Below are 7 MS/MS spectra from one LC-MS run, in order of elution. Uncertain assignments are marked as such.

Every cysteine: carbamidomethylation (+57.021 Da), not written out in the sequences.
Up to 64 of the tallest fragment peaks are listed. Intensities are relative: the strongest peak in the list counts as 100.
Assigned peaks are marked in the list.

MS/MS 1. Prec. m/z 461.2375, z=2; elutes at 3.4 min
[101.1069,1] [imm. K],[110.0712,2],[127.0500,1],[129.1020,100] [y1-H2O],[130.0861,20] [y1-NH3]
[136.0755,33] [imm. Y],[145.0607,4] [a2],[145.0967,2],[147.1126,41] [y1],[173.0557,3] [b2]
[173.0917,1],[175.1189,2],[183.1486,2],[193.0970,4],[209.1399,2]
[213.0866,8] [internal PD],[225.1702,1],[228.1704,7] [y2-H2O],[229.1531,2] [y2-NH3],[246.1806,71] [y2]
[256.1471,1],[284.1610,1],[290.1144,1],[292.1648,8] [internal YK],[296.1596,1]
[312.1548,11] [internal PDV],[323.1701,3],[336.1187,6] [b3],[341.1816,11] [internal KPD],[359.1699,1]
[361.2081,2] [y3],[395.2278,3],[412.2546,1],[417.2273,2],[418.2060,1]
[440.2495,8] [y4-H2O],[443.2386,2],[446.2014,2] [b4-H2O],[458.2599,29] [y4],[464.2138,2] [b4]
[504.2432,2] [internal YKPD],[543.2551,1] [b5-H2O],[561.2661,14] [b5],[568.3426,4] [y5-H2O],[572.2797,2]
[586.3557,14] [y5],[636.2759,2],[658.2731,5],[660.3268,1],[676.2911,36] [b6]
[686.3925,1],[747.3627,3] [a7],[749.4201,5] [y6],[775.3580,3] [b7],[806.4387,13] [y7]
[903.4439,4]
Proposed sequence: DGYKPDVK [very strong]
Elemental formula: C41H64N10O14
Mass error: +0.1 ppm
Matched intensity: 90%
Measured neutral mass: 920.460 Da

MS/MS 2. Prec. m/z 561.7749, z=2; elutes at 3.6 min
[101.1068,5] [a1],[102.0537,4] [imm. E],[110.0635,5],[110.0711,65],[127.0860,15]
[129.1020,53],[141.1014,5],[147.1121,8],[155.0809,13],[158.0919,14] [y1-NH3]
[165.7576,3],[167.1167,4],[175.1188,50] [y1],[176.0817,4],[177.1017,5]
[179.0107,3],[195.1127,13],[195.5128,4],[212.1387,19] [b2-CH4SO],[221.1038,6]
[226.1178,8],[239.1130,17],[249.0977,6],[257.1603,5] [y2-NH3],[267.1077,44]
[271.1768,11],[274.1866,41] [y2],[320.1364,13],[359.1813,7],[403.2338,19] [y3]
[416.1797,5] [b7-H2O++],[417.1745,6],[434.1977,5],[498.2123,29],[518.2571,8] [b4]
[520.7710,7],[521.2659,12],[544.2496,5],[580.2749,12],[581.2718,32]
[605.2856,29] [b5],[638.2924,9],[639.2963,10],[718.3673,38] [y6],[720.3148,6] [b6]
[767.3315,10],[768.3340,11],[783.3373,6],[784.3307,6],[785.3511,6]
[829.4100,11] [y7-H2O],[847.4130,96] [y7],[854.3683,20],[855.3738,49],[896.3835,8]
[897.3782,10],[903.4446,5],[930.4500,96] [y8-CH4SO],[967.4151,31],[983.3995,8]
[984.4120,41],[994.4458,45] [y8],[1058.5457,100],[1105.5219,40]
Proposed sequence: KM(+15.99)ELSDEVR [very strong]
Elemental formula: C45H79N13O18S
Mass error: -3.1 ppm
Matched intensity: 38%
Measured neutral mass: 1121.535 Da

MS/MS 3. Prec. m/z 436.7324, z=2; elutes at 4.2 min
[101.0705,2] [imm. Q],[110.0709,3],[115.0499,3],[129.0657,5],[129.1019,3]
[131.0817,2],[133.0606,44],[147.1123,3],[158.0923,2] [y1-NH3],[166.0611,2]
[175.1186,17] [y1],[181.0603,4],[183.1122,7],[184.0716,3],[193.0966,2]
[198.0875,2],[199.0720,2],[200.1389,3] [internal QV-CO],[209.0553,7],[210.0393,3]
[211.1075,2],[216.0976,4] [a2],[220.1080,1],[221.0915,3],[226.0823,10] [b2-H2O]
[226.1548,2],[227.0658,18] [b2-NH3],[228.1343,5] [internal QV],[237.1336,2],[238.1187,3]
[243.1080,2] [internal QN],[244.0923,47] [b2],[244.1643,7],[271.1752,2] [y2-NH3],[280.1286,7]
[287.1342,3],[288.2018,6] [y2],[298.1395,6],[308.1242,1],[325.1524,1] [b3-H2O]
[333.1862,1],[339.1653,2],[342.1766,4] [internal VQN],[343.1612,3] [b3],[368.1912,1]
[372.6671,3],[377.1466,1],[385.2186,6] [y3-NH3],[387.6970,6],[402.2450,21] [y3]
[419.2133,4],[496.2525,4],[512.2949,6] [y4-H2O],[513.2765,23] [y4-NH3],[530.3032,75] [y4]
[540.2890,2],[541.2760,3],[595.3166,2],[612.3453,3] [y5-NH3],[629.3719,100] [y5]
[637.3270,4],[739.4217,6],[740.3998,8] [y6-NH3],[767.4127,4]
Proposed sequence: DQVQNLR [very strong]
Elemental formula: C35H61N13O13
Mass error: -1.1 ppm
Matched intensity: 68%
Measured neutral mass: 871.450 Da

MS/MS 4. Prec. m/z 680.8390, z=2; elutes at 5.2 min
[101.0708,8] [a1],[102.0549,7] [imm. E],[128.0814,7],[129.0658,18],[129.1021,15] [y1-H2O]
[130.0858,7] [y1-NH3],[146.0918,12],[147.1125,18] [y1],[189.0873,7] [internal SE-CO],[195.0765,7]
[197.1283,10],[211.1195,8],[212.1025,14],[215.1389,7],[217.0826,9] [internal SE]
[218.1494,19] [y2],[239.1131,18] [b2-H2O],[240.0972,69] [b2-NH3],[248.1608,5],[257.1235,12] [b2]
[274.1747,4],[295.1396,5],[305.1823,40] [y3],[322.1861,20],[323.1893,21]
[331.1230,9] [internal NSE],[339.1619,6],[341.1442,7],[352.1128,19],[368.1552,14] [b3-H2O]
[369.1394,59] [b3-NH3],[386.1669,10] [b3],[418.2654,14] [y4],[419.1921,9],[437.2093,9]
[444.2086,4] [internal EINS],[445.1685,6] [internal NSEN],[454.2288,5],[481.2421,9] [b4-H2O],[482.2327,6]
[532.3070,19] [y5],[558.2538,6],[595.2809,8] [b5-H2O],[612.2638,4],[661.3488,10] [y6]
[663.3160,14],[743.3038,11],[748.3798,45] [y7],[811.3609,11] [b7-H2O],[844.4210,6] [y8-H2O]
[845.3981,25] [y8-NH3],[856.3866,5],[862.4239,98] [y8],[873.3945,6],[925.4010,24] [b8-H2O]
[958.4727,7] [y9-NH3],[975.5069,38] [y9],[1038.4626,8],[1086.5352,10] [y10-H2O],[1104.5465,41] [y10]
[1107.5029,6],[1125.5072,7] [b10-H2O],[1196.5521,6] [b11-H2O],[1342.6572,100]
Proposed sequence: QQEINSENLSAK [very strong]
Elemental formula: C55H93N17O23
Mass error: +0.3 ppm
Matched intensity: 66%
Measured neutral mass: 1359.663 Da

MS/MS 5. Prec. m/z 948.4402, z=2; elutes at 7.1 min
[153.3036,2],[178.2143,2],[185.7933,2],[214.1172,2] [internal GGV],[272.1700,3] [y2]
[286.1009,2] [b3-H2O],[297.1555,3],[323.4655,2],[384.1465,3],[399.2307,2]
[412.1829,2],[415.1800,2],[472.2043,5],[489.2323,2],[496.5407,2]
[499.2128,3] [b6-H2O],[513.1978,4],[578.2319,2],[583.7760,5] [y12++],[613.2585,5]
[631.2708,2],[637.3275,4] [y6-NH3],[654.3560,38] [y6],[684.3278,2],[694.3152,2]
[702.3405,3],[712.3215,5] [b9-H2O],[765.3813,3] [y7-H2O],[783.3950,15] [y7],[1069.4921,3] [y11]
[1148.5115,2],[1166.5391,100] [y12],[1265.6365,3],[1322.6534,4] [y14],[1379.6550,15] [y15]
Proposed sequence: SSEGGVGVGPGGGDEPPTSPR [weak] or SSEGGVGGVPGGGDEPPTSPR [weak]
These differ by one swap of neighbours.
Measured neutral mass: 1894.866 Da

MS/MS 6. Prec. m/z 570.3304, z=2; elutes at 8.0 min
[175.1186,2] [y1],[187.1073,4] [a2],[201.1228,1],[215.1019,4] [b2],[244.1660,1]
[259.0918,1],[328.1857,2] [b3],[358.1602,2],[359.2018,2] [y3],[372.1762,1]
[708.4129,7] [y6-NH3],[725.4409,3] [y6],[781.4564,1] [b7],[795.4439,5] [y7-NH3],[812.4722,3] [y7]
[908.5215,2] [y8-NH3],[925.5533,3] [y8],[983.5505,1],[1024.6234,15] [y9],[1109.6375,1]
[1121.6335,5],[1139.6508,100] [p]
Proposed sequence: DVLSPLRPSR [very strong]
Elemental formula: C49H86N16O15
Mass error: +0.3 ppm
Matched intensity: 92%
Measured neutral mass: 1138.646 Da

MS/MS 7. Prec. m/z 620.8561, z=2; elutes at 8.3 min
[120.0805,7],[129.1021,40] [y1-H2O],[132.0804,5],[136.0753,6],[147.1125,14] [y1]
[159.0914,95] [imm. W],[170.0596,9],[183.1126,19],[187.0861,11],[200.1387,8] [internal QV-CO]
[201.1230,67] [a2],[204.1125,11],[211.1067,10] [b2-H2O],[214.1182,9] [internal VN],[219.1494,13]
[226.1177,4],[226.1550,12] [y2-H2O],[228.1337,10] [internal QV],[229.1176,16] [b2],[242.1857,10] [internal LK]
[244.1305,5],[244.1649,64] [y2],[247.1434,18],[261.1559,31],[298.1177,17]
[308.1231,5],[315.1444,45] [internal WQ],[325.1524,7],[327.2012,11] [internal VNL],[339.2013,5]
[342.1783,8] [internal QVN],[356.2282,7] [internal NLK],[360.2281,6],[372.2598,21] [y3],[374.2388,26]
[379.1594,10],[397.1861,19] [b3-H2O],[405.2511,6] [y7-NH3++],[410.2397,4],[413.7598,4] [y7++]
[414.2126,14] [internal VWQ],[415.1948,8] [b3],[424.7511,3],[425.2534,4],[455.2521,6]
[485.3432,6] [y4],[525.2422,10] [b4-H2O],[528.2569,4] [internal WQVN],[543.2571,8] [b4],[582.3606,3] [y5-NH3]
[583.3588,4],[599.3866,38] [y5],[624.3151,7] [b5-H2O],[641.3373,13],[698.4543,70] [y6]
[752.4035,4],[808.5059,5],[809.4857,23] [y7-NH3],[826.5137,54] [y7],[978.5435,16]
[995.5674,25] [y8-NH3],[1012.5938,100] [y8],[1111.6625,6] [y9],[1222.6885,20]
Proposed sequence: EVWQVNLKPK [very strong]
Elemental formula: C58H93N15O15
Mass error: +0.1 ppm
Matched intensity: 74%
Measured neutral mass: 1239.698 Da

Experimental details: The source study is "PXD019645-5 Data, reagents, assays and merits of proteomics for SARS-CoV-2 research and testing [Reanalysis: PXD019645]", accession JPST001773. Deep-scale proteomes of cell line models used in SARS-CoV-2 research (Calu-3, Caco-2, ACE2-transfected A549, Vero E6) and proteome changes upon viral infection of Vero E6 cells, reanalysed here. The proteins had been digested by trypsin. Measured on Orbitrap Fusion Lumos.